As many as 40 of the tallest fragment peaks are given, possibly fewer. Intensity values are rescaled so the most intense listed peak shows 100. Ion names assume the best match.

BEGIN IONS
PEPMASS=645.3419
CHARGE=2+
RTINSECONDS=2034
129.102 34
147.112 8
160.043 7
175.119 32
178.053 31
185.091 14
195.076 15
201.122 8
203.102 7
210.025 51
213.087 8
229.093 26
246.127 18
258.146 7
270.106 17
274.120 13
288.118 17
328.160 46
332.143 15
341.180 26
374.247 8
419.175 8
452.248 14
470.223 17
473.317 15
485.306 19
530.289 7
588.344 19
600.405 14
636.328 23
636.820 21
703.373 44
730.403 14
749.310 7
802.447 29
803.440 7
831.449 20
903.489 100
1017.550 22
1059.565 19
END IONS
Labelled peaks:
- 175.119: y1 +R
- 374.247: y3 +AK
- 473.317: y4 +V
- 588.344: y5 +D
- 703.373: y6 +D
- 802.447: y7 +V
- 903.489: y8 +T
- 452.248: y8++
- 1059.565: y10 +GV
- 530.289: y10++
- 288.118: b3 +ETG
- 213.087: b2-H2O
- 270.106: b3-H2O
- 470.223: b5-H2O
- 203.102: a2
- 636.328: precursor-H2O++
- 636.820: precursor-NH3++
- 201.122: internal VT
- 258.146: internal TGV
Likeliest peptide: ETGVTVDDVAKR (secure)
Elemental formula: C53H92N16O21
Backbone bonds with an ion: 9 of 11
Protein match: Glycine dehydrogenase (decarboxylating) (gcvP, A0A9R0NTK0)
Position in protein: 794-805
Organism: Amycolatopsis mediterranei
Precursor neutral mass: 1288.669 Da

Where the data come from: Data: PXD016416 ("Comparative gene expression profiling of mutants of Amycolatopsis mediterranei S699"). The sample was sourced from Amycolatopsis mediterranei S699. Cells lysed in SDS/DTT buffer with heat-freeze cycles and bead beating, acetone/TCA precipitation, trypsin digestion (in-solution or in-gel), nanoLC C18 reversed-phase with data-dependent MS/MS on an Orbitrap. Sample details: material: cells. Proteins were cut into peptides with trypsin. Instrument: Q Exactive.